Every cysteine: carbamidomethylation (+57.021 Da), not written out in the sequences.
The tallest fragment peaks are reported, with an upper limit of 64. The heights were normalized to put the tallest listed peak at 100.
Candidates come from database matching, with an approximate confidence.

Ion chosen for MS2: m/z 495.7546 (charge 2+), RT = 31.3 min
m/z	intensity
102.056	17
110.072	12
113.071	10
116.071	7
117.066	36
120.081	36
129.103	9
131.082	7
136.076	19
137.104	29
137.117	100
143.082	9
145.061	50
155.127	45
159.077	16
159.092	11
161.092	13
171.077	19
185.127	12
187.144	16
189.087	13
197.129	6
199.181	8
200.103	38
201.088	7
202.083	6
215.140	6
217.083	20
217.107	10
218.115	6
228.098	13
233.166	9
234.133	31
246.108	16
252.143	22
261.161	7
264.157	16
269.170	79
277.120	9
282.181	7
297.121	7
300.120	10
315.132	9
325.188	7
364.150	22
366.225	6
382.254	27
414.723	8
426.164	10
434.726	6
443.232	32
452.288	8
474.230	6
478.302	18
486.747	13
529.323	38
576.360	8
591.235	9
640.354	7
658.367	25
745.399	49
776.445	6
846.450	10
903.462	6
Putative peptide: SGTSEFLNK[Label:13C(6)15N(2)] (99%)
Modified residues: a heavy SILAC label on K9; Intensity explained: 68%; Protein: Endoplasmin (HSP90B1, P14625); Protein positions: 169-177; Neutral mass: 989.495 Da; Residues whose order the peaks leave open: none
Peak identities:
imm E 102.056
a(2) 117.066
imm F 120.081
internal-GT-CO 131.082
y(1)-H2O 137.117
b(2) 145.061
y(1) 155.127
internal-GT 159.077
internal-TS-CO 161.092
internal-TS-H2O 171.077
internal-TS 189.087
internal-SE 217.083
a(3) 218.115
b(3)-H2O 228.098
internal-FL-CO 233.166
b(3) 246.108
y(2)-NH3 252.143
internal-FL 261.161
y(2) 269.170
internal-EF 277.120
b(4)-H2O 315.132
internal-SEF 364.150
y(3) 382.254
y(7)-H2O++ 414.723
y(8)-H2O++ 443.232
parent-H2O++ 486.747
y(4) 529.323
y(5)-H2O 640.354
y(5) 658.367
y(6) 745.399
y(7) 846.450
y(8) 903.462

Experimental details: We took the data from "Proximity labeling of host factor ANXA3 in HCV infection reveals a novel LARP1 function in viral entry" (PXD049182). SILAC-labeled Huh7.5 cells, biotin labeling, streptavidin pull-down of mixed light/heavy lysates, SDS-PAGE and in-gel trypsin digestion; nanoAcquity C18 60 min gradient, Q Exactive DDA top15 HCD. Conditions of this sample: organism: Homo sapiens; hepatitis C virus; strain: Huh7.5; material: cell lysate streptavidin pull-down; extract: biotinylated proteins, streptavidin enrichment, in-gel trypsin digest. Proteins were cut into peptides with trypsin. Data were collected with HCD fragmentation on Q Exactive.